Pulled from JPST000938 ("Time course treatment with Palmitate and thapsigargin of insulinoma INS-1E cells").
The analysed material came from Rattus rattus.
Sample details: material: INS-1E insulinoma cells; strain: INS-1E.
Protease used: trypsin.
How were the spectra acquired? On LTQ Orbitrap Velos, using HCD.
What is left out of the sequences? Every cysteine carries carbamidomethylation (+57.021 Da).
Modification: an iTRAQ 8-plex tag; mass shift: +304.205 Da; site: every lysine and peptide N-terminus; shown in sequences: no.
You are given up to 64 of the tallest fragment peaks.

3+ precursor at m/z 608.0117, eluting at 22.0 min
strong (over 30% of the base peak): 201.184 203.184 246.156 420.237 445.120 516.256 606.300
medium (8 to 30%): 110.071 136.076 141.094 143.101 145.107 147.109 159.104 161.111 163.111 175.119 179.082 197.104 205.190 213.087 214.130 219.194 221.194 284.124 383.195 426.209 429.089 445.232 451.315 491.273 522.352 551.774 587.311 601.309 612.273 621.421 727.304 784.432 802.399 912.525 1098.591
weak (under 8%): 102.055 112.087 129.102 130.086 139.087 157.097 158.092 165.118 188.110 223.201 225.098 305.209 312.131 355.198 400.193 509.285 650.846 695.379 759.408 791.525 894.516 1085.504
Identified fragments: {"y1 +K": 451.315, "y2 +A": 522.352, "y3 +V": 621.421, "y5 +AV": 791.525, "b1 +D": 420.237, "b2 +A": 491.273, "b3 +N[+0.9840]": 606.300, "b7++": 516.256, "b8++ +A": 551.774, "b9++ +V": 601.309, "b10++ +V": 650.846, "b5-NH3": 802.399, "b8-NH3": 1085.504, "internal PDA": 284.124, "internal PDAV": 383.195, "internal AN[+0.9840]GR": 400.193, "internal N[+0.9840]GRP": 426.209, "Imm-R-NH3": 112.087, "cleaved tag": 305.209}
Possible peptides:
  DAN[+0.9840]GRPDAVVAK - 99%
Modified residues: deamidation on N3
Elemental formula: C64[13C]14H132N22[15N]2O25
Calculated mass: 1821.0206 Da
Intensity explained: 31%
Cleavages seen: 8 of 11
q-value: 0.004
Observed mass: 1821.013 Da
Order taken from the database: G4-D7